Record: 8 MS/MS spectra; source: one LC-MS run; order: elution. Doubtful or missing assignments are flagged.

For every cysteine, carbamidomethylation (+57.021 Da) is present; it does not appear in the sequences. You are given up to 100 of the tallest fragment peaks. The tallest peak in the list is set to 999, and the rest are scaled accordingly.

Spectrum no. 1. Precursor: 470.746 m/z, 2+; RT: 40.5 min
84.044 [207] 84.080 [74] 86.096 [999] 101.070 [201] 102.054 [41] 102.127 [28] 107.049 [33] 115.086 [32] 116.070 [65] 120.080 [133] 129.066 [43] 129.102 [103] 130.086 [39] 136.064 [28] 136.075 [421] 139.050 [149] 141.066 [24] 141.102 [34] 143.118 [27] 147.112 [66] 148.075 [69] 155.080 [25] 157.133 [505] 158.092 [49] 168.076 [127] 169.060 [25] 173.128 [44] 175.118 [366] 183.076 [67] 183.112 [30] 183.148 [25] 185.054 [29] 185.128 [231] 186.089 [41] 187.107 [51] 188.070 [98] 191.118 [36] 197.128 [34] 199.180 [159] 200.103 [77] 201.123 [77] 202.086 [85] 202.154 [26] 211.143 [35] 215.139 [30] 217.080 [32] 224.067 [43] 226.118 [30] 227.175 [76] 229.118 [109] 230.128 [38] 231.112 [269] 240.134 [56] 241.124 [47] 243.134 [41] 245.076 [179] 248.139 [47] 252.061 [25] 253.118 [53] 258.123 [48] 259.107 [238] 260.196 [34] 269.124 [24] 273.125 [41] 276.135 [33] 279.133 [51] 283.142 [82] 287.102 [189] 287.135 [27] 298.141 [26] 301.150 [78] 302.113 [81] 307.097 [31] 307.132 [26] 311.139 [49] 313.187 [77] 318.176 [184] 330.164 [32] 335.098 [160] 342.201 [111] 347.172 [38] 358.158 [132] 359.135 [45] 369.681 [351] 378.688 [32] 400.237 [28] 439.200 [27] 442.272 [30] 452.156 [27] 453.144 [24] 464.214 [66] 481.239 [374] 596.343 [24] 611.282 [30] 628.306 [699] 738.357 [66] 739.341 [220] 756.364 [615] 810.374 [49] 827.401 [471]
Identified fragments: 86.10 -> immonium L/I | 628.31 -> y4 | 756.36 -> y5 | 157.13 -> a2 | 827.40 -> y6 | 136.08 -> immonium Y | 481.24 -> y3 | 175.12 -> y1 | 369.68 -> y5-H2O^2 | 185.13 -> b2 | 739.34 -> y5-NH3 | 84.04 -> immonium Q-NH3 | 101.07 -> immonium Q | 318.18 -> y2 | 120.08 -> immonium F | 283.14 -> int(FY-CO) | 301.15 -> y2-NH3 | 313.19 -> b3 | 200.10 -> int(AQ) | 464.21 -> y3-NH3 | 738.36 -> y5-H2O | 810.37 -> y6-NH3 | 158.09 -> y1-NH3 | 311.14 -> int(FY) | 248.14 -> int(QF-CO) | 347.17 -> int(AQF) | 276.14 -> int(QF) | 378.69 -> y5^2 | 611.28 -> y4-NH3
Top hit: LAQFYE(+14.02)R - 90%
Modifications: methylation on E6; Elemental formula: C44H65N11O12; Calculated monoisotopic mass: 939.4814 Da; Order not fixed by the main ion series: none

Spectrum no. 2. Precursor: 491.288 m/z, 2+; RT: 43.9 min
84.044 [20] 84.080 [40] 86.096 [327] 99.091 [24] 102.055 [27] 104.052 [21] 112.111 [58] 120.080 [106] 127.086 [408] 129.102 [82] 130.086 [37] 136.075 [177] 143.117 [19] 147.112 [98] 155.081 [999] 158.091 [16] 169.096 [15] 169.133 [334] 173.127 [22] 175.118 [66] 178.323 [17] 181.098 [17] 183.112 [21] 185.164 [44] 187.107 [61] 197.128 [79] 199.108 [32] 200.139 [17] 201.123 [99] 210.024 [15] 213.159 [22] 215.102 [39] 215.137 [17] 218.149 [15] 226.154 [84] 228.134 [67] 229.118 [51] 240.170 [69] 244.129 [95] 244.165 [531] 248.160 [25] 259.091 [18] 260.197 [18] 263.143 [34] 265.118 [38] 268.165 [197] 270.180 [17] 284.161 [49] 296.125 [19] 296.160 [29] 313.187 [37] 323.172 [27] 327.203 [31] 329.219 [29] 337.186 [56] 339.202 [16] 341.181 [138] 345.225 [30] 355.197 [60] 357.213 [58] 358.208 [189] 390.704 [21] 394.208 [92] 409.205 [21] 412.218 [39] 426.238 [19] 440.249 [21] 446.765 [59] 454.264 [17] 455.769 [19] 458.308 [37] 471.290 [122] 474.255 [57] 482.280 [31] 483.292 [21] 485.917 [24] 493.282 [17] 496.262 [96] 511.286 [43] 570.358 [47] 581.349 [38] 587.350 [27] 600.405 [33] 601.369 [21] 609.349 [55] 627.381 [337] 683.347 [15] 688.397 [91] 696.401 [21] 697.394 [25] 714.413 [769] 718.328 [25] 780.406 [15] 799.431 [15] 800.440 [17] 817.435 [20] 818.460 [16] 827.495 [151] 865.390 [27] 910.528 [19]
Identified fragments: none
Top hit: unidentified

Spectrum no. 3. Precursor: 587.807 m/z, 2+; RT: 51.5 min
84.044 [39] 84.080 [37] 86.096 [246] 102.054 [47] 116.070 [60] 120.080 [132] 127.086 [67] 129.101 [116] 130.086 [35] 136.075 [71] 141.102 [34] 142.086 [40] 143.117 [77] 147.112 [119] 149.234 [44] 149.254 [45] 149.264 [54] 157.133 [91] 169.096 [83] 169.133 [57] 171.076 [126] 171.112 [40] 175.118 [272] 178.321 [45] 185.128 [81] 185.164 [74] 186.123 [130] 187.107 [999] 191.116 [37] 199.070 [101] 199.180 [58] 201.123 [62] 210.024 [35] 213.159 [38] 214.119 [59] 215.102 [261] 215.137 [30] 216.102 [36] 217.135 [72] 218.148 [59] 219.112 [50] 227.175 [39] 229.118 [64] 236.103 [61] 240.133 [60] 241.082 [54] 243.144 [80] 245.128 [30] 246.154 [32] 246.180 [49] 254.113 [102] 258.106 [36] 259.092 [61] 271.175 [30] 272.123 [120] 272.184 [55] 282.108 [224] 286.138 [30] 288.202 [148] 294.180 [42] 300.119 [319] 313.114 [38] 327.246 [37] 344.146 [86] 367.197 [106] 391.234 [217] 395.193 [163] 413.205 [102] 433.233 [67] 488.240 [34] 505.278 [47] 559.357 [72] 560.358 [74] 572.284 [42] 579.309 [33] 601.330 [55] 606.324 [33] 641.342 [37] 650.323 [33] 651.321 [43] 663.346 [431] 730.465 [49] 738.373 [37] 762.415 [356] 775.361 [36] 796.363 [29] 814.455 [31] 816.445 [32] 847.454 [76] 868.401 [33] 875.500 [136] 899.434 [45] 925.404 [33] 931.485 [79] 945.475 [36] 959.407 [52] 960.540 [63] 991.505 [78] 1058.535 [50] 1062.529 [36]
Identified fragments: 663.35 -> y6 | 762.42 -> y7 | 300.12 -> b3 | 86.10 -> immonium L/I | 282.11 -> b3-H2O | 391.23 -> y3 | 395.19 -> b4-H2O | 875.50 -> y8 | 120.08 -> immonium F | 171.08 -> a2 | 272.12 -> a3 | 147.11 -> y1 | 129.10 -> y1-H2O | 413.21 -> b4 | 199.07 -> b2 | 505.28 -> y4 | 294.18 -> y2 | 84.08 -> immonium K-NH3 | 130.09 -> y1-NH3 | 606.32 -> y5
Top hit: (+26.02)-DGTLVGTNPFK - 80%

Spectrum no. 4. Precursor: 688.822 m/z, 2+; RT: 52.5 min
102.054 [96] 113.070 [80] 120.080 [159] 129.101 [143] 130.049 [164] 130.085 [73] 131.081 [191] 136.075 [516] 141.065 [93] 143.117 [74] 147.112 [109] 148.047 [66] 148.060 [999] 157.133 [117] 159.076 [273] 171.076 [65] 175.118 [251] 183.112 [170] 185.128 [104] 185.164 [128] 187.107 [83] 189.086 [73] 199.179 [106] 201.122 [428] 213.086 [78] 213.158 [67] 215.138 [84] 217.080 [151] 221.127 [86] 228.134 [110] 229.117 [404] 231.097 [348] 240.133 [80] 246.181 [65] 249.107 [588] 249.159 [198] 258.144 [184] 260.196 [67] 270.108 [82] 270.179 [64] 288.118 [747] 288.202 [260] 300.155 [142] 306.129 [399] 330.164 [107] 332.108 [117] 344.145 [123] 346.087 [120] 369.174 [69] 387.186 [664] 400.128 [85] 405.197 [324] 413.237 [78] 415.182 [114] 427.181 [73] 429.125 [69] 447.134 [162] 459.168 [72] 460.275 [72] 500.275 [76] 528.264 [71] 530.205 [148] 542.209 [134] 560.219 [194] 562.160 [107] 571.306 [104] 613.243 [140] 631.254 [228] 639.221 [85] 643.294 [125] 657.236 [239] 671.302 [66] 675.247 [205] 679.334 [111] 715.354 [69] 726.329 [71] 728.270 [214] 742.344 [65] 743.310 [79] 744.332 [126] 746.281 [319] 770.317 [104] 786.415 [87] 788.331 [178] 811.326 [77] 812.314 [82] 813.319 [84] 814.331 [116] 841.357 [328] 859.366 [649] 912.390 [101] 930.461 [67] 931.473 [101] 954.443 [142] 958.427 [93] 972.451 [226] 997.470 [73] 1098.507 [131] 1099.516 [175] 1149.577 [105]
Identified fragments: 148.06 -> y1 | 288.12 -> y3-H2O | 387.19 -> y4-H2O | 859.37 -> b8 | 249.11 -> y2 | 201.12 -> a2 | 229.12 -> b2 | 306.13 -> y3 | 231.10 -> y2-H2O | 841.36 -> b8-H2O | 405.20 -> y4 | 159.08 -> int(GT) | 657.24 -> b6-H2O | 972.45 -> b9 | 675.25 -> b6 | 560.22 -> b5 | 131.08 -> int(GT-CO) | 258.14 -> int(VGT) | 788.33 -> b7 | 130.05 -> y1-H2O | 447.13 -> int(DTDD) | 217.08 -> int(DT) | 954.44 -> b9-H2O | 300.16 -> int(DLA) | 542.21 -> b5-H2O | 185.16 -> int(IV-CO) | 344.15 -> int(DDL) | 346.09 -> int(DDD) | 157.13 -> int(LA-CO) | 332.11 -> int(DTD) | 415.18 -> int(DDLA) | 330.16 -> b3 | 770.32 -> b7-H2O | 185.13 -> int(LA) | 571.31 -> y6-H2O | 102.05 -> immonium E | 141.07 -> int(GT-H2O) | 240.13 -> int(VGT-H2O) | 413.24 -> int(DLAI) | 500.28 -> y5-H2O | 427.18 -> b4-H2O | 189.09 -> int(DT-CO) | 459.17 -> int(DDDL) | 213.16 -> int(IV) | 270.18 -> int(IVG)
Top hit: LDTDDDLAIVGTE - 99%
Modifications: none; Elemental formula: C57H93N13O26; Calculated monoisotopic mass: 1375.6355 Da; Order not fixed by the main ion series: L1-D2

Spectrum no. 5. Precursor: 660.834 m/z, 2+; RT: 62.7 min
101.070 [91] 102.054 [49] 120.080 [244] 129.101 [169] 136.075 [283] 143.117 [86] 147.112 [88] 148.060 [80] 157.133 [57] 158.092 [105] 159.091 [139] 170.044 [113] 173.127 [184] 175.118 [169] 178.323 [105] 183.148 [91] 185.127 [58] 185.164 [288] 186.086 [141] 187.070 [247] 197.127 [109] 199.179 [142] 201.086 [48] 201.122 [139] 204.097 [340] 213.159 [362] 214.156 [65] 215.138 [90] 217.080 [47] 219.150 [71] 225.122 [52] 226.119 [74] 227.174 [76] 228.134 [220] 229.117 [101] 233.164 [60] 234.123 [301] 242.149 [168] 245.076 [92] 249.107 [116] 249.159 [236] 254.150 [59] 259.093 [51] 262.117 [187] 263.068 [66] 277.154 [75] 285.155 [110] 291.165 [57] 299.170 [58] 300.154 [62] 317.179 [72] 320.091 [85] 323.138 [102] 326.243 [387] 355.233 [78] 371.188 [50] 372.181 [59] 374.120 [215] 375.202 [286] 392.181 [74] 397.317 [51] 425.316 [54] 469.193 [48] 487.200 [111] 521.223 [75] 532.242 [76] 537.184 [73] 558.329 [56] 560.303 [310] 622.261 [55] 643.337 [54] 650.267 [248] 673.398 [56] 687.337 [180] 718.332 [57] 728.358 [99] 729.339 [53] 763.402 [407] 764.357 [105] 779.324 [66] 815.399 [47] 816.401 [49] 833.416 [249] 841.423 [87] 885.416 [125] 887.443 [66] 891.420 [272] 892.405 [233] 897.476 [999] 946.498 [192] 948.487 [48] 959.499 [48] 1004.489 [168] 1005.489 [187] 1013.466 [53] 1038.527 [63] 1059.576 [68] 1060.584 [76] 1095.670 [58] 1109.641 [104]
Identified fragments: 204.10 -> y2 | 136.08 -> immonium Y | 891.42 -> b7 | 650.27 -> b5 | 187.07 -> y2-NH3 | 249.16 -> a2 | 1005.49 -> b8 13C | 1004.49 -> b8 | 186.09 -> y2-H2O | 101.07 -> immonium Q | 521.22 -> b4 | 277.15 -> b2 | 392.18 -> b3 | 317.18 -> y3 | 300.15 -> y3-NH3 | 299.17 -> y3-H2O | 558.33 -> y5 | 102.05 -> immonium E
Top hit: LYDEEIQILNA - 99%
Modifications: none; Elemental formula: C59H93N13O21; Calculated monoisotopic mass: 1319.6609 Da; Order not fixed by the main ion series: L1-Y2, N10-A11

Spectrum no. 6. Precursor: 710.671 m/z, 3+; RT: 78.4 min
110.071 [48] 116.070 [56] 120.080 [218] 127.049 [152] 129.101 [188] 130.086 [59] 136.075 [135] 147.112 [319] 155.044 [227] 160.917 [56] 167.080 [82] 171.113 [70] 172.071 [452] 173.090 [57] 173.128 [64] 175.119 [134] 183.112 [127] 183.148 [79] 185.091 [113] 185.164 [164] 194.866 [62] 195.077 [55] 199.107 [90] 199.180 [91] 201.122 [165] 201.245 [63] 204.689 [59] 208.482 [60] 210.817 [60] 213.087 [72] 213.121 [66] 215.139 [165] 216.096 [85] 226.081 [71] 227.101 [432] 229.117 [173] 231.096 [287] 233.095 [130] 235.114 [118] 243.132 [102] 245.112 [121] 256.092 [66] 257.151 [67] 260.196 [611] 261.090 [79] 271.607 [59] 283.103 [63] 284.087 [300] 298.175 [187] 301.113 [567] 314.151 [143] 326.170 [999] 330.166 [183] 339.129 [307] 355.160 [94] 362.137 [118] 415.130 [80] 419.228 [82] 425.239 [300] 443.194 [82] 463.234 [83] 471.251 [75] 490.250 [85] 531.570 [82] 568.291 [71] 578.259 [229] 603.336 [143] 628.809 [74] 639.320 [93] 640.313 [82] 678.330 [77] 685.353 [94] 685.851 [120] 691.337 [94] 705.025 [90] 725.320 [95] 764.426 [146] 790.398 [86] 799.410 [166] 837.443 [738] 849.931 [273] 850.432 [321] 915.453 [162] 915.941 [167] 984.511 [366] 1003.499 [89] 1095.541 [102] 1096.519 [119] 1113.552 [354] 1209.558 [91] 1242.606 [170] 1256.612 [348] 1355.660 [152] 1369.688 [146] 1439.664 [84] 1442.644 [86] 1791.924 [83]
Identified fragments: 837.44 -> y7 | 260.20 -> y2 | 301.11 -> b3 | 172.07 -> b2 | 984.51 -> y8 | 1113.55 -> y9 | 1256.61 -> y10 | 850.43 -> y14^2 13C | 147.11 -> y1 | 284.09 -> b3-NH3 | 231.10 -> int(TE) | 849.93 -> y14^2 | 578.26 -> int(PHLDD) | 155.04 -> b2-NH3 | 120.08 -> immonium F | 129.10 -> y1-H2O | 330.17 -> int(TEV) | 229.12 -> int(EV) | 799.41 -> y13^2 | 201.12 -> int(EV-CO) | 915.45 -> y15^2 | 1369.69 -> y11 | 603.34 -> y5 | 233.10 -> int(MT) | 685.85 -> y11^2 13C | 1096.52 -> y9-NH3 | 362.14 -> int(EMT) | 1095.54 -> y9-H2O | 685.35 -> y11^2 | 691.34 -> int(PHLDDI) | 790.40 -> y13-H2O^2 | 490.25 -> y4 | 419.23 -> y7^2 | 415.13 -> b4-NH3 | 261.09 -> int(EM) | 628.81 -> y10^2 | 213.09 -> int(TE-H2O) | 257.15 -> int(IE(+14.02)) | 283.10 -> b3-H2O | 130.09 -> y1-NH3 | 110.07 -> immonium H
Top hit: GNEMTEVIE(+14.02)EFPHLDDIK - 90%
Modifications: methylation on E9; Elemental formula: C93H144N22O33S; Calculated monoisotopic mass: 2128.9987 Da; Order not fixed by the main ion series: G1-N2, E6-V7, P12-H13

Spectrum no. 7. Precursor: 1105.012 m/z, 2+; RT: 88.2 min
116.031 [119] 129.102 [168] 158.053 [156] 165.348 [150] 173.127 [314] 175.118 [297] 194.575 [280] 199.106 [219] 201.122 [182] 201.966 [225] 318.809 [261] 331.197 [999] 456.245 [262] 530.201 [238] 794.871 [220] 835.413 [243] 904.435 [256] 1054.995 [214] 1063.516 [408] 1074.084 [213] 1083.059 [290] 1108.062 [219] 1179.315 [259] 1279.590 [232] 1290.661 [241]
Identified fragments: none
Top hit: unidentified

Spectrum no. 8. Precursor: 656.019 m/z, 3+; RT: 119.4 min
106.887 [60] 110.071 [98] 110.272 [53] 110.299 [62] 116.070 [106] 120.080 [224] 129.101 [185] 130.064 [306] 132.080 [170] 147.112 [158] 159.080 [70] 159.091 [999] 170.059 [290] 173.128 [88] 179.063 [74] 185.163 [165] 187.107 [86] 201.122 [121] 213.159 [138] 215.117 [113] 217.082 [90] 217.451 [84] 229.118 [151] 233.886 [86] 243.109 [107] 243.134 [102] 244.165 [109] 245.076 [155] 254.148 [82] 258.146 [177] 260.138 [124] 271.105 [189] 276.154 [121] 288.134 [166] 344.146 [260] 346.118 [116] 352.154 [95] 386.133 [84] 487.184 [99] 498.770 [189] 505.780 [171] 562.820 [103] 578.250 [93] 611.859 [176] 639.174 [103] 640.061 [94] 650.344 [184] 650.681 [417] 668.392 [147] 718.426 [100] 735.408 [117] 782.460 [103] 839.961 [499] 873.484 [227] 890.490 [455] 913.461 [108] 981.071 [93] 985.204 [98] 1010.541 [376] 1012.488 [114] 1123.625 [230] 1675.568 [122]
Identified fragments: 159.09 -> immonium W | 839.96 -> y14^2 | 890.49 -> y15^2 | 650.68 -> p-NH3^3 13C | 1010.54 -> y8 | 344.15 -> int(DEV) | 1123.63 -> y9 | 873.48 -> y7 | 129.10 -> y1-H2O | 650.34 -> p-NH3^3 | 258.15 -> y2-H2O | 611.86 -> y10^2 | 505.78 -> y8^2 | 288.13 -> b2 | 185.16 -> int(VL-CO) | 147.11 -> y1 | 245.08 -> int(DE) | 229.12 -> int(EV) | 668.39 -> y11^2 | 213.16 -> int(VL) | 260.14 -> a2 | 276.15 -> y2 | 201.12 -> int(EV-CO) | 782.46 -> y13^2 | 243.13 -> int(E(+14.02)V) | 110.07 -> immonium H | 217.08 -> int(TD)
Top hit: WTDEVLVLHE(+14.02)VLEIEK - 45%; WTDEVLVLHEVLE(+14.02)IEK - 45%
Same sequence; the site is what is uncertain.

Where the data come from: The sample was sourced from Methanococcus maripaludis. Experimental condition: material: Strep-Tactin affinity-purified protein complexes. Cleavage enzyme: trypsin. The mass spectrometer used for acquisition was Orbitrap Fusion Lumos.